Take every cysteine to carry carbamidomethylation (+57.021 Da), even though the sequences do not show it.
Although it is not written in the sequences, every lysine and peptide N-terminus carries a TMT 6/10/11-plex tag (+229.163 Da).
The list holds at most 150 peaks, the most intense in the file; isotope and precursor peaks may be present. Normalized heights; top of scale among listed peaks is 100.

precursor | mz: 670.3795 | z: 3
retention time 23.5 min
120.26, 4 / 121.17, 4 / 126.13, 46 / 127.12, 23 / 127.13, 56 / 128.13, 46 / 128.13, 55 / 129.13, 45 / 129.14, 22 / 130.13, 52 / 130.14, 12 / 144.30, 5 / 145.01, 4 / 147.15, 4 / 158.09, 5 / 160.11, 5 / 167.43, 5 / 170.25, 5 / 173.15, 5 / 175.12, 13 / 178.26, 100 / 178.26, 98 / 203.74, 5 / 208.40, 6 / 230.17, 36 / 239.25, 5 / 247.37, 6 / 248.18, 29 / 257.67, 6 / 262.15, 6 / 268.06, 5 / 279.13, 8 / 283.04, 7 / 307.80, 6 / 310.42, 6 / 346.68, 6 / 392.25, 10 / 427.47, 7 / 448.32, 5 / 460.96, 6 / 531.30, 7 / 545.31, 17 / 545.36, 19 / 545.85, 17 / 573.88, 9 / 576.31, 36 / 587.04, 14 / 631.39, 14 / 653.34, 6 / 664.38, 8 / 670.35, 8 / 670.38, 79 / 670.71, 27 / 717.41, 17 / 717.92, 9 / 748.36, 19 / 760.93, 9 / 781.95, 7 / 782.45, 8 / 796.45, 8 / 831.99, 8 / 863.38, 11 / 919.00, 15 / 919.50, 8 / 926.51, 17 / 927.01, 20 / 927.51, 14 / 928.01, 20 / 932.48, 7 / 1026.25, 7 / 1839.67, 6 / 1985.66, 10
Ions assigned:
126.13 reporter ion
127.12 reporter ion
127.13 reporter ion
128.13 reporter ion
128.13 reporter ion
129.13 reporter ion
129.14 reporter ion
130.13 reporter ion
130.14 reporter ion
158.09 y1-NH3
175.12 y1
230.17 whole tag
262.15 y2
573.88 b4++
576.31 y6
631.39 b5++
664.38 precursor-H2O+++
670.38 precursor+++
670.71 precursor+++ M+1
717.41 b7++
717.92 b7++ M+1
748.36 y8
760.93 b8++
796.45 b9++
863.38 y9
Candidate sequences:
  SKKDDGDSAVGSR: 0.99
Mods: only the fixed ones | Explained intensity: 53% | Bond coverage: 7 of 12 | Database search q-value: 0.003 | Residues whose order the peaks leave open: S1-D4, G6-D7, V10-G11

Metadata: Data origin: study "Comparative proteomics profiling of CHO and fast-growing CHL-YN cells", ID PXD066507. This one is from Cricetulus griseus. Sample details: tmt channels: CHO-K1-IgG cells, CHL-YN-IgG cells, lung tissue (triplicates); fraction: 12. The protein sample was treated with trypsin for digestion. Instrument = Orbitrap Fusion Lumos; fragmentation = HCD.